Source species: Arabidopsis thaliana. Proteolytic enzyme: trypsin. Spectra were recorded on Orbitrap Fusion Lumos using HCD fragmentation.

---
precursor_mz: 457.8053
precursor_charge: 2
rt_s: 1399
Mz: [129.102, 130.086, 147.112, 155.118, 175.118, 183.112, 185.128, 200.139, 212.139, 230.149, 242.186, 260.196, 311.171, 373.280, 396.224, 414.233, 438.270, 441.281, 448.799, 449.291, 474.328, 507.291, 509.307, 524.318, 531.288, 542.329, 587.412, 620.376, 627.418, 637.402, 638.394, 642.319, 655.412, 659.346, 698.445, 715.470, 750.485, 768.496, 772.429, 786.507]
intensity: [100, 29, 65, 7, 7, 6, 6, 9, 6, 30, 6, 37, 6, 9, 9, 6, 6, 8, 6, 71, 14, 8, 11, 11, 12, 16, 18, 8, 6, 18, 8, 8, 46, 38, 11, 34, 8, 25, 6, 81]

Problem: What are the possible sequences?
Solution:
* KAQLTILK (confidence 0.99)

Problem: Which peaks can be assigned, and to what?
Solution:
  147.11 y1
  260.20 y2
  373.28 y3
  474.33 y4
  587.41 y5
  715.47 y6
  786.51 y7
  200.14 b2
  441.28 b4
  542.33 b5
  655.41 b6
  768.50 b7
  129.10 y1-H2O
  130.09 y1-NH3
  242.19 y2-H2O
  698.45 y6-NH3
  183.11 b2-NH3
  311.17 b3-NH3
  212.14 b4-H2O^2+
  524.32 b5-H2O
  637.40 b6-H2O
  750.49 b7-H2O
  627.42 a6
  448.80 parent-H2O^2+
  449.29 parent-NH3^2+
  414.23 internal AQLT

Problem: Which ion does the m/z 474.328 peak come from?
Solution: The ion observed at m/z 474.328 is y4. It represents the last 4 residues (TILK), charge 1+.

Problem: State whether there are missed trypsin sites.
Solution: 1: after K1.

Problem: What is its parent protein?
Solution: ABC transporter G family member 35 (ABCG35, Q7PC86), residues 179 to 186 (other genes whose proteins hold it: 5).